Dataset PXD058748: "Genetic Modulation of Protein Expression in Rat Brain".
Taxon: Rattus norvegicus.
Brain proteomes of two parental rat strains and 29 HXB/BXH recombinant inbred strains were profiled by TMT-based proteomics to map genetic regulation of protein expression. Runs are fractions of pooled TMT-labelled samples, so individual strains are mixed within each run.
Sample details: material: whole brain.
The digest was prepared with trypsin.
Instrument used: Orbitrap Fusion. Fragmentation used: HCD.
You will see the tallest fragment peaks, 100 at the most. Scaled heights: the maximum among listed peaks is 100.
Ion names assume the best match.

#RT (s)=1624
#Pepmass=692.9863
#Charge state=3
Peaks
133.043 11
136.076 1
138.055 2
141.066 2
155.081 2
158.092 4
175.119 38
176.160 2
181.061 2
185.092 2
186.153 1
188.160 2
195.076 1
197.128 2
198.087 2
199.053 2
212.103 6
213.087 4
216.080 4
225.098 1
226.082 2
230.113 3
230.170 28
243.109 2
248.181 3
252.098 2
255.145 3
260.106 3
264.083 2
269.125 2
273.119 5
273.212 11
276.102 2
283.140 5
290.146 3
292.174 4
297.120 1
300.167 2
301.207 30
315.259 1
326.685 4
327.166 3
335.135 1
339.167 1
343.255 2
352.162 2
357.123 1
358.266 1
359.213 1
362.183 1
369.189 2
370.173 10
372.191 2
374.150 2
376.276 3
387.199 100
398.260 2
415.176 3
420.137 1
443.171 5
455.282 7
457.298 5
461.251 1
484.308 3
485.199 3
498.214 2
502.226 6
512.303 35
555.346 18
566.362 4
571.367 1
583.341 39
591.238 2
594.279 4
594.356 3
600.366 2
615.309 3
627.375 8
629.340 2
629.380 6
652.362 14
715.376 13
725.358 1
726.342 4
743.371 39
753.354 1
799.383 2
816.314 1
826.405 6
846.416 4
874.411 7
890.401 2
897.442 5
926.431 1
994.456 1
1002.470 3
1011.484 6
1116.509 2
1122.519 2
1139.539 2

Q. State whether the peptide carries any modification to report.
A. Yes. Present: a TMT 6/10/11-plex tag on the N-terminus, carbamidomethylation on C6 and oxidation on M11.

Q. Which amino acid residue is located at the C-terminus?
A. Arginine (R).

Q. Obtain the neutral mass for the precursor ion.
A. Take the m/z, subtract 1.00728, multiply what remains by 3, and you get 2075.937 Da.

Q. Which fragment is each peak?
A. y1 +R (175.12), y2 +D (290.15), y3 +P (387.20), y4 +D (502.23), y5 +L (615.31), y6²⁺ +Q (372.19), y7 +M(+15.99) (890.40), b1 +(+229.16)-A (301.21), b2 +P (398.26), b3 +G (455.28), b4 +G (512.30), b5 +A (583.34), b6 +C(+57.02) (743.37), b7 +M (874.41), b8 +Q (1002.47), b9 +N (1116.51), y1-NH3 (158.09), y2-NH3 (273.12), y3-H2O (369.19), y3-NH3 (370.17), y4-NH3 (485.20), y6-NH3 (726.34), y7-CH4SO (826.41), y8-CH4SO (897.44), y9-CH4SO (1011.48), y10-CH4SO (1139.54), b6-H2O (725.36), a1 (273.21), a4 (484.31), a5 (555.35), a6 (715.38), a7 (846.42), internal PG (155.08), internal DP-CO (185.09), internal PGG (212.10), internal DP (213.09), internal QN (243.11), internal MQ (260.11), internal M(+15.99)Q (276.10), internal PGGA (283.14), internal MQN (374.15), internal C(+57.02)MQ (420.14), internal PGGAC(+57.02) (443.17), imm(C(cam)) (133.04), tag ion (230.17)

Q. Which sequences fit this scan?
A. {"(+229.16)-APGGAC(+57.02)MQNAM(+15.99)QLDPDR": "98%"}